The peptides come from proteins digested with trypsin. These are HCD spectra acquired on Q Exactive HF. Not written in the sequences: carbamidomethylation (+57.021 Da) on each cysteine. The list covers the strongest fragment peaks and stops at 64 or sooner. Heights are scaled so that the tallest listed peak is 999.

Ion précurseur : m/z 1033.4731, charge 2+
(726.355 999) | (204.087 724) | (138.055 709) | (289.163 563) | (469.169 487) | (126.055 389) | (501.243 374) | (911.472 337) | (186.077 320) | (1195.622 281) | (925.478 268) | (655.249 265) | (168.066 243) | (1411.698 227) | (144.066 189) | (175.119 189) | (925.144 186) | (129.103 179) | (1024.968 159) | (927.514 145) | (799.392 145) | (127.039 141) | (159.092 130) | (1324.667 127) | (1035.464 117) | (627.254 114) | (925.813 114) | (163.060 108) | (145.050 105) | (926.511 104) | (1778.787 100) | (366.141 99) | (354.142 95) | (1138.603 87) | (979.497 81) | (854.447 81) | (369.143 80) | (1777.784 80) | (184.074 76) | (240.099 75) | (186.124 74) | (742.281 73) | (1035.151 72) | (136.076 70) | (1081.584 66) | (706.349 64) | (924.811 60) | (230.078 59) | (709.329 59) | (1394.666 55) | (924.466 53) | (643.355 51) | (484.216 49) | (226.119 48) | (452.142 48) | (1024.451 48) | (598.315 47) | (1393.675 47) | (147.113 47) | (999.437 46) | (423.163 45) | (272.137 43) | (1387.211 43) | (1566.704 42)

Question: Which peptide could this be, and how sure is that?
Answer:
1. [Gln->pyro-Glu]-QQNDWSEGGGIGKPQPDNR, 99%

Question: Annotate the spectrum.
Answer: y1 175.119; y2 289.163; y4 501.243; y6 726.355; y7 854.447; y8 911.472; y10 1081.584; y11 1138.603; y12 1195.622; y12++ 598.315; y13 1324.667; y14 1411.698; y14++ 706.349; y15++ 799.392; b2 240.099; b3 354.142; b4 469.169; b5 655.249; b6 742.281; b17 1777.784; y2-NH3 272.137; y4-NH3 484.216; y6-NH3 709.329; y14-H2O 1393.675; y14-NH3 1394.666; b4-NH3 452.142; a5 627.254; precursor-NH3++ 1024.968; int(GK) 186.124; int(PQ) 226.119; int(ND) 230.078; imm(W) 159.092; b17 iso1 1778.787

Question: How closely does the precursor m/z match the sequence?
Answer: +3.2 ppm, based on a calculated m/z of 1033.4697.

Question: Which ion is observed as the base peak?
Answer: What appears at m/z 726.355 is y6, namely the last 6 residues (PQPDNR), charge 1+.